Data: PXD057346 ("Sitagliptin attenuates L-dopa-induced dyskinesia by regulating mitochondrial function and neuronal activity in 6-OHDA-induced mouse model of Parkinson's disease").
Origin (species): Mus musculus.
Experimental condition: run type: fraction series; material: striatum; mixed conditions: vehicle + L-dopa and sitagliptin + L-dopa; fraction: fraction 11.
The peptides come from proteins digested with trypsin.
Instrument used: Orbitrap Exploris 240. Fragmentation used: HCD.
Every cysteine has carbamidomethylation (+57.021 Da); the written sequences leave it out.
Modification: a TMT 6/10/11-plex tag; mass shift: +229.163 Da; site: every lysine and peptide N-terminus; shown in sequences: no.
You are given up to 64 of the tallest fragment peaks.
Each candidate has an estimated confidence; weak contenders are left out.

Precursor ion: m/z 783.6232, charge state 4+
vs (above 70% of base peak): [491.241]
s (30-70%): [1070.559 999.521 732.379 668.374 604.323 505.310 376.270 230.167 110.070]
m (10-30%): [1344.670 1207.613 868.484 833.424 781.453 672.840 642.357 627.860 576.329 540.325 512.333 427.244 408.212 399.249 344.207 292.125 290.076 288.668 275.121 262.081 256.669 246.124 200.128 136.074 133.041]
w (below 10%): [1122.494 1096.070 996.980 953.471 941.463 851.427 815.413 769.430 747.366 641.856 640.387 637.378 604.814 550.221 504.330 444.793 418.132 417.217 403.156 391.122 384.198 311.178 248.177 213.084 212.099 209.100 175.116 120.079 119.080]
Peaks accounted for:
376.270: y1 +K
505.310: y2 +E
668.374: y3 +Y
781.453: y4 +L
868.484: y5 +S
999.521: y6 +M
1070.559: y7 +A
1207.613: y8 +H
1344.670: y9 +H
672.840: y9 2+
941.463: y13 2+
344.207: b2 +GG
491.241: b3 +M[Oxidation]
604.323: b4 +I
732.379: b5 +Q
833.424: b6 +T
1122.494: b8 +CE
851.427: y12-NH3 2+
996.980: y14-NH3 2+
427.244: b3-CH4SO
540.325: b4-CH4SO
769.430: b6-CH4SO
815.413: b6-H2O
576.329: a4
209.100: internal HA
262.081: internal TC
275.121: internal HH
290.076: internal CE
292.125: internal QY
384.198: internal FVH
391.122: internal TCE
418.132: internal CEQ
110.070: immonium H
120.079: immonium F
133.041: immonium C(cam)
136.074: immonium Y
230.167: cleaved tag
Best candidate: GGM[Oxidation]IQTCEQYQFVHHAMSLYEK
Match probability: 0.99
Modified residues: oxidation on M3; Formula: C132[13C]8H213N33[15N]2O40S3; Calculated monoisotopic mass: 3130.5080 Da; Matched intensity: 78%; Bond coverage: 16 of 21; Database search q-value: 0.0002; From protein: Tyrosine-protein phosphatase non-receptor type 5 (Ptpn5, P54830); Location: 512-533; Residues the ladder does not order: G1-G2, C7-E8, Y10-V13